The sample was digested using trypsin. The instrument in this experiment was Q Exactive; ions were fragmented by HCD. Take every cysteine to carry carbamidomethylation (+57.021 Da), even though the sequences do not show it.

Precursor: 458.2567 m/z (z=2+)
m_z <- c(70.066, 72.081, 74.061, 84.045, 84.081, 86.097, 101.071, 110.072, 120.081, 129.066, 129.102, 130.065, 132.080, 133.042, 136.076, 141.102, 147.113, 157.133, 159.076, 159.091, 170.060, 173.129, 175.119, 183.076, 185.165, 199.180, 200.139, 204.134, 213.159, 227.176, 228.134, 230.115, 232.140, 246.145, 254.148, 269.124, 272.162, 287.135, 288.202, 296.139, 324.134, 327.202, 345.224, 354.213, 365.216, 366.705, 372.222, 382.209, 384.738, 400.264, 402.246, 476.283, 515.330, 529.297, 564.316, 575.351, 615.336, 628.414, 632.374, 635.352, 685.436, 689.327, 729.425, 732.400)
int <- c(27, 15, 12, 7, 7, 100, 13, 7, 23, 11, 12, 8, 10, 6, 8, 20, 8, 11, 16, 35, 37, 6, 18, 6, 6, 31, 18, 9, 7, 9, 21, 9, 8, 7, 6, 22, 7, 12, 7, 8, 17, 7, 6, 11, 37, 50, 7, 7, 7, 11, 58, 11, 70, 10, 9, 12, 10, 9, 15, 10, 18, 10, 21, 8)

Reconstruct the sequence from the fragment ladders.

With a charge of 2+, the precursor at m/z 458.2567 amounts to 914.499 Da as a neutral molecule.

With water plus a proton (19.018) as the starting point, the y ladder from the C-terminus reads:
y1 175.119: +156.101 = R
y2 288.202: +113.083 = L/I
y4 476.283: +188.081 = possibly G + M, or S + T
y5 575.351: +99.068 = V
y6 632.374: +57.023 = G
y7 729.425: +97.051 = P
From the end of the y ladder to the whole peptide (MH+): 186.08 = W

Together the steps give WPGV{188.081}LR, with each open stretch written as its mass. I and L are not distinguished.

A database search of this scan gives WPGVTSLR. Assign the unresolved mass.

188.081 = TS (calculated 188.080)
Its calculated mass is 914.497 Da, and the precursor gives 914.499.

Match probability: 0.99
Explained peaks: 175.12 y1, 288.20 y2, 476.28 y4, 575.35 y5, 632.37 y6, 729.43 y7, 365.22 y7(2+), 254.15 int. PGV, 70.07 P immonium, 72.08 V immonium, 74.06 T immonium, 86.10 L/I immonium, 159.09 W immonium
Probably mixed in: GATGILGLGR, charge 2, m/z 457.77; its peaks: 129.07 b2, 230.12 b3, 232.14 y2, 287.14 b4, 345.22 y3, 402.25 y4, 515.33 y5, 628.41 y6, 685.44 y7